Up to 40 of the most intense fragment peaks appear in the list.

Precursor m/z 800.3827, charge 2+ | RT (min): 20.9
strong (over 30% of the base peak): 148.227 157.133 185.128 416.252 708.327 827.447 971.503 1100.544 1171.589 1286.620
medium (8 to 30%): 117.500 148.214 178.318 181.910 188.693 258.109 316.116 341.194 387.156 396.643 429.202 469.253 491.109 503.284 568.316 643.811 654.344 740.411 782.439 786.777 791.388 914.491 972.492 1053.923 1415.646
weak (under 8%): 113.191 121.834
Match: AIEDAEGSSTAVQGHK
Reliability: 0.99
Other contenders: none
Modified residues: none; Elemental formula: C65H106N20O27; Calculated mass: 1598.7536 Da; Intensity explained: 64%; Bond coverage: 11 of 15; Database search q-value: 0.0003; Protein match: Phosphatidyl-N-methylethanolamine N-methyltransferase (FGENESH: predicted gene_3.19, A0A0K3CAN2); Protein's organism: Rhodotorula toruloides; Precursor neutral mass: 1598.751 Da; Order taken from the database: A1-I2, T10-A11, G14-K16
Annotated peaks:
mz,ion
157.133,a2
185.128,b2
258.109,internal AEG
316.116,internal EDA
341.194,y3
429.202,b4
469.253,y4
568.316,y5
643.811,y13++
708.327,y14++
740.411,y7
791.388,parent-H2O++
827.447,y8
914.491,y9
971.503,y10
1100.544,y11
1171.589,y12
1286.620,y13
1415.646,y14

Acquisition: Species in the dataset: Yarrowia lipolytica and Rhodotorula toruloides. Digestion protease: trypsin. Spectra were acquired by HCD fragmentation.